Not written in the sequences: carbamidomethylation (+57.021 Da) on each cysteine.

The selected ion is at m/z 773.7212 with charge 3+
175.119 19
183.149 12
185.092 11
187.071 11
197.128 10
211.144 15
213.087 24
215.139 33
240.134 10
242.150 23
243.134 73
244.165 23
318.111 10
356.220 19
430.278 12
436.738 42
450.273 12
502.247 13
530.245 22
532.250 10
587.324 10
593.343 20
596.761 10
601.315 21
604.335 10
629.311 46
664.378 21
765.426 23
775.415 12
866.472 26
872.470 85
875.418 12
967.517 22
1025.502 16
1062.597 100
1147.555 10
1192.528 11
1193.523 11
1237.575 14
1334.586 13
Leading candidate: AAPEKDLYEMGEIPPMGFVPK
Posterior probability: 85%
Mods: none
Error: +3.9 ppm
Intensity explained: 29%
Bonds covered: 5 of 20
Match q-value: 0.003
Protein: Crotonyl-CoA reductase (ccrA, Q5LXF6)
Position in protein: 13-33
Protein's organism: Ruegeria pomeroyi
Neutral mass: 2318.142 Da
Termini: one end was not made by the enzyme
Order taken from the database: A1-P3, E4-E12, P15-V19, P20-K21
Fragment assignments: b3 (240.13), y2 (244.17), internal EMG (318.11), y8++ (436.74), internal PPMGF (530.25), internal PPMGFV (629.31), y7 (775.42), y8 (872.47), b12 (1334.59)

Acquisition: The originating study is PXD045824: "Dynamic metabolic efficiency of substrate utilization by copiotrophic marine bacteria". Organisms in this study: Alteromonas macleodii and Ruegeria pomeroyi DSS-3. Sample conditions: strain: DSS-3; material: cells; medium: acetate. Digestion protease: trypsin. Tandem mass spectra were obtained on Orbitrap Fusion.